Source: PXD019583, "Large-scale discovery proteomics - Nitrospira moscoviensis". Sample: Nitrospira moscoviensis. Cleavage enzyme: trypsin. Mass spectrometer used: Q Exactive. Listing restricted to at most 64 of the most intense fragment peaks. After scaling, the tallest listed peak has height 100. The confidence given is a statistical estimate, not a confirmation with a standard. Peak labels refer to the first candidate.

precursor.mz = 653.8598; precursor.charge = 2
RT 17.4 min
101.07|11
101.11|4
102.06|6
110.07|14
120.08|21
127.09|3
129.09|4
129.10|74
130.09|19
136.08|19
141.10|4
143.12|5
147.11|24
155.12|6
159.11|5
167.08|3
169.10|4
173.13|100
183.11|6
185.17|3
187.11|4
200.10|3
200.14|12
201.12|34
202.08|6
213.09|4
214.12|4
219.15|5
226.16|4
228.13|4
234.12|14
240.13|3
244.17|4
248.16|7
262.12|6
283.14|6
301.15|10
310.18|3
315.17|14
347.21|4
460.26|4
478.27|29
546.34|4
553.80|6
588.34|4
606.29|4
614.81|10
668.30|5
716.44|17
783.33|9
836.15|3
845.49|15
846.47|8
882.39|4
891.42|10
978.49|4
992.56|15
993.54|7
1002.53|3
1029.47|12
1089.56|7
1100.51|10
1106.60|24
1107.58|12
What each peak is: 147.11 [y1 +K], 248.16 [y2 +T], 546.34 [y5 +RAA], 716.44 [y7 +GL], 845.49 [y8 +E], 992.56 [y9 +F], 1106.60 [y10 +N], 553.80 [y10^2], 201.12 [b2 +TV], 315.17 [b3 +N], 129.10 [y1-H2O], 130.09 [y1-NH3], 1089.56 [y10-NH3], 183.11 [b2-H2O], 173.13 [a2], 214.12 [int VN], 234.12 [int NF-CO], 262.12 [int NF], 101.11 [immonium K], 102.06 [immonium E], 120.08 [immonium F]
Best hit: TVNFEGLRAATK, probability 99%
Theoretical neutral mass: 1305.7041 Da; Precursor mass error: +0.7 ppm; Matched intensity: 59%; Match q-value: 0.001; Organism: Nitrospira moscoviensis; Observed mass: 1305.705 Da